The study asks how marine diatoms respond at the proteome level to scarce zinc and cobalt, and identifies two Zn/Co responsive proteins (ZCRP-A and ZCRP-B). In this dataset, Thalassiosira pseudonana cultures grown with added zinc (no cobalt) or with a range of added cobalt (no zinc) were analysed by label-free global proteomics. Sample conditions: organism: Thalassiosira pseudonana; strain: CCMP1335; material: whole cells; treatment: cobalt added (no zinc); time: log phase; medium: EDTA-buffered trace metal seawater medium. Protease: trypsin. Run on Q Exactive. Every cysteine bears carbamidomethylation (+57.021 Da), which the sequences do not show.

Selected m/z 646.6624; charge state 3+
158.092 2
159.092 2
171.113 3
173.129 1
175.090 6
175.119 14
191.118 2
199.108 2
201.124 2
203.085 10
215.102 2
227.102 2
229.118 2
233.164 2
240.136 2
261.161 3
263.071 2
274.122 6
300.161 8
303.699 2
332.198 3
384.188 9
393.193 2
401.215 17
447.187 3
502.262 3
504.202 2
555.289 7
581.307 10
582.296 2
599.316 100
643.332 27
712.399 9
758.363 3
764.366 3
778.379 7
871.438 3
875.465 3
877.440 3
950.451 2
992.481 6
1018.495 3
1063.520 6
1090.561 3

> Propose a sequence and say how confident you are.
IFALM(+15.99)DAVDAYIPTPER [secure, 99%]

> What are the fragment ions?
y1-17 (158.092), internal AV (171.113), y1 (175.119), internal PT (199.108), internal VD (215.102), internal PE (227.102), a2 (233.164), b2 (261.161), internal M(+15.99)D (263.071), y5^2 (300.161), b3 (332.198), y3-17 (384.188), y3 (401.215), y4 (502.262), y5-18 (581.307), y5-17 (582.296), y5 (599.316), y6 (712.399), b7 (778.379), y7 (875.465), b8 (877.440), b9 (992.481), b10 (1063.520)

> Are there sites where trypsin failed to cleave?
There are none.

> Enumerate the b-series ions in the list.
b2, b3, b7, b8, b9 and b10.

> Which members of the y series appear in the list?
y1, y3, y4, y5, y6 and y7.